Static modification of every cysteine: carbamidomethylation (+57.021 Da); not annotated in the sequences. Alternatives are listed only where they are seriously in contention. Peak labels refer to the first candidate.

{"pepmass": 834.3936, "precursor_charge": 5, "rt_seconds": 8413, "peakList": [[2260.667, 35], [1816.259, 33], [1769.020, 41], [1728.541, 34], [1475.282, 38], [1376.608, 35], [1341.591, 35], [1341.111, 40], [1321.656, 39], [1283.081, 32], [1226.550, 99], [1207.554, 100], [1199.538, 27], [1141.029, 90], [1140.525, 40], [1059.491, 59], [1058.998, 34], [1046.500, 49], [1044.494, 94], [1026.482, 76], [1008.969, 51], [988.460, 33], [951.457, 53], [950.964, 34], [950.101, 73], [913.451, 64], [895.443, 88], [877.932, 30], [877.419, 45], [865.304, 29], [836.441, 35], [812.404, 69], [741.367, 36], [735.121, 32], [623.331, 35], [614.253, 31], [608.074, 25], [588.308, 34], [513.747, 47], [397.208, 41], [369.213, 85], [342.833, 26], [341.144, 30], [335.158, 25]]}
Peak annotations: 623.331 -> y5; 836.441 -> y7; 877.419 -> y15(2+); 950.964 -> y16(2+); 1058.998 -> y18(2+); 1140.525 -> y19(2+); 1226.550 -> y21(2+); 1283.081 -> y22(2+); 950.101 -> y25(3+); 741.367 -> b7; 812.404 -> b8; 913.451 -> b9; 1044.494 -> b10; 1207.554 -> b11; 1026.482 -> b19(2+); 1376.608 -> b25(2+); 895.443 -> b9-H2O; 513.747 -> b10-H2O(2+); 1199.538 -> b22-NH3(2+); 397.208 -> internal LPAD; 1059.491 -> y18(2+) isotope; 1141.029 -> y19(2+) isotope
Peptide: AFVHQSAATMYLPADIGDYTDFYSSRDHATNVGIMFR
Assignment confidence: very likely
PTMs: none
Molecular formula: C186H271N49O57S2
Monoisotopic mass: 4166.9255 Da
Explained intensity: 60%
Backbone bonds with an ion: 15 of 36
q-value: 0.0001
Protein: Fumarylacetoacetase (FAH, A0A671THW5)
Position in protein: 124-160
Species: Sparus aurata
Measured neutral mass: 4166.932 Da

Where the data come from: Sample species: Sparus aurata. The sample: material: liver; trial: overcrowding; time: 54 days. Peptides were produced with trypsin as the protease. These spectra were measured on Q Exactive.